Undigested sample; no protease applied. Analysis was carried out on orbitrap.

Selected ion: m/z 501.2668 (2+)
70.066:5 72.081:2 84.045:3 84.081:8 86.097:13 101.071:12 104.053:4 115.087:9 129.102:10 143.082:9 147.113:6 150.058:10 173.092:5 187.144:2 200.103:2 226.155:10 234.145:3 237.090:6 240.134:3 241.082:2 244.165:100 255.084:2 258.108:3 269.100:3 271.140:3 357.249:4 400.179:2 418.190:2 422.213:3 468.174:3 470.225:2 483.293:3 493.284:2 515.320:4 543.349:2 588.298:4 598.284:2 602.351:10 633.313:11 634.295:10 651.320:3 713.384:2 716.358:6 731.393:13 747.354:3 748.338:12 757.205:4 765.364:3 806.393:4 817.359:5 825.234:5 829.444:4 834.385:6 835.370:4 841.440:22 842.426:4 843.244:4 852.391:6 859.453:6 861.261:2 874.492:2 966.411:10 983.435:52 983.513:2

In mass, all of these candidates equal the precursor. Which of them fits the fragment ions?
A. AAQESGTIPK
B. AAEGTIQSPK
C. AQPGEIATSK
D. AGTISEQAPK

Option: A; peptide: AAQESGTIPK. Totals of matched b and y ions: 10 for A, 4 for B, 3 for C and 2 for D.

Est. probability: 0.99
Assigned peaks: 147.113 y1+, 244.165 y2+, 357.249 y3+, 515.320 y5+, 602.351 y6+, 731.393 y7+, 859.453 y8+, 143.082 b2+, 271.140 b3+, 400.179 b4+, 129.102 y1-H2O+, 226.155 y2-H2O+, 713.384 y7-H2O+, 841.440 y8-H2O+, 842.426 y8-NH3+, 115.087 a2+, 200.103 internal AQ, 258.108 internal QE, 70.066 imm(P), 84.045 imm(E-H2O), 84.081 imm(K-NH3), 86.097 imm(L/I), 101.071 imm(Q)